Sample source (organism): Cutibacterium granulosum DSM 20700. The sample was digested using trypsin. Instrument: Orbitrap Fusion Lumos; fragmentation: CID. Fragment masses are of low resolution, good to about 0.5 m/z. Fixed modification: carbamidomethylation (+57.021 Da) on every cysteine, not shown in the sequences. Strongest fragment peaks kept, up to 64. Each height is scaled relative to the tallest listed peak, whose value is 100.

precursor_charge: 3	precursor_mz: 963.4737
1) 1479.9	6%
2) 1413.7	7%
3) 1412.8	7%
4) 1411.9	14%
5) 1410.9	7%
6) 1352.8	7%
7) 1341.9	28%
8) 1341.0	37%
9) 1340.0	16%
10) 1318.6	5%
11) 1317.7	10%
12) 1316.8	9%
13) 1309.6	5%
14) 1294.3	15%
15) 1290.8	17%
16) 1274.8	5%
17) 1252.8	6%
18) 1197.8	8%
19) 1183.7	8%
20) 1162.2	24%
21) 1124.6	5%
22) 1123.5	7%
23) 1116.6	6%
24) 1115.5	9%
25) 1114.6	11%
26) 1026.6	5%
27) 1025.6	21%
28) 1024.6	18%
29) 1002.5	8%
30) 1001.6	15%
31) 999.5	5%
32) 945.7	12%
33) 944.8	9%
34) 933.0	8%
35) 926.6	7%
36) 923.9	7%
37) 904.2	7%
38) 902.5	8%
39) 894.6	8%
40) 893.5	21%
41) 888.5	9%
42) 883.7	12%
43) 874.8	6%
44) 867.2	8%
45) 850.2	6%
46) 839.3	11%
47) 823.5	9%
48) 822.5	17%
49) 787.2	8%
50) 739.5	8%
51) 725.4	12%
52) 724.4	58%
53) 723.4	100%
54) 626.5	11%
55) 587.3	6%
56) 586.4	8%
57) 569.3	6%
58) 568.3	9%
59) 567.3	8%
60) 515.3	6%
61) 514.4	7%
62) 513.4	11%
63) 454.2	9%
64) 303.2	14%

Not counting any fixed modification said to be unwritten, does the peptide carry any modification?
Nope.

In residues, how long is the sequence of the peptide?
A total of 27 residues.

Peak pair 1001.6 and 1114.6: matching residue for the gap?
The residue matching the gap of 113.0 is leucine or isoleucine (L/I), residue mass 113.1.

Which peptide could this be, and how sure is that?
IPVWAGDYVLSDYGTGAVMAVPAHDQR
Posterior probability: 99%
Next best: none found

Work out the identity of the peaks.
y2 (303.2); b5 (567.3); y12++ or y5 (626.5); y6 (723.4); y6 isotope (724.4); b7 (739.5); y15++ (787.2); y7 (822.5); y7 isotope (823.5); b17++ (883.7); y8 (893.5); y8 isotope (894.6); b8 (902.5); b18++ (933.0); y18++ (944.8); b9 (1001.6); b9 isotope (1002.5); y9 (1024.6); b10 (1114.6); b10 isotope (1115.5); y10 (1123.5); y10 isotope (1124.6); b11-H2O (1183.7); b12 (1316.8); y25++ (1340.0); y13 (1352.8); b13 (1479.9)

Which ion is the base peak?
The ion at m/z 723.4 is y6, corresponding to the last 6 residues (PAHDQR), charge 1+.